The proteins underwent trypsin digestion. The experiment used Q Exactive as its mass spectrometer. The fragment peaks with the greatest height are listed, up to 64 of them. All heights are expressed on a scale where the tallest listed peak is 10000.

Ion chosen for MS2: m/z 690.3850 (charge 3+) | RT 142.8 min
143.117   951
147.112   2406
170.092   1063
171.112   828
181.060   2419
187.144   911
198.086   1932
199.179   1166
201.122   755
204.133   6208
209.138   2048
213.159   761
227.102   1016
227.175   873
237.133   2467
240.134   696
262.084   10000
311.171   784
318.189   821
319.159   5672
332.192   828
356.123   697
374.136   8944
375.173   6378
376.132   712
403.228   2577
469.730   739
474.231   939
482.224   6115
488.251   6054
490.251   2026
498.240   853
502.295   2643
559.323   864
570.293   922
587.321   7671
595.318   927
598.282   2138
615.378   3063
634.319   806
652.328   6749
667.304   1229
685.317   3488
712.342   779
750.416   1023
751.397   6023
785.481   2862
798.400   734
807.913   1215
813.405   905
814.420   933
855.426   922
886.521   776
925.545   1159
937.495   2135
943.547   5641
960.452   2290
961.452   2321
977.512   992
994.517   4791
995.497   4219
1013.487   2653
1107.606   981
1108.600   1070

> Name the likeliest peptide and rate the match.
HVVMMSLGTGIGTGLLVANAK (0.90)

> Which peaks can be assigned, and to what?
147.11: y1+, 201.12: y2-NH3+, 209.14: a2+, 237.13: b2+, 318.19: b3-H2O+, 332.19: y3+, 403.23: y4+, 469.73: b9-H2O++, 498.24: b10-H2O++, 502.30: y5+, 598.28: b5+, 615.38: y6+, 667.30: b6-H2O+, 685.32: b6+, 785.48: y8+, 798.40: b7+, 855.43: b8+, 886.52: y9+, 925.55: y10-H2O+, 943.55: y10+, 1013.49: b10+

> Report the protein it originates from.
Leu/Val/Ile amino-acid permease (BAP2, P38084), residues 99 to 119 (shared; other genes: 1).

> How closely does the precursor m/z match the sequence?
Error in ppm: +7.7 (calculated m/z 690.3797).

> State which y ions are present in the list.
y1, y3, y4, y5, y6, y8, y9 and y10.

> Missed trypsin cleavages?
No missed sites.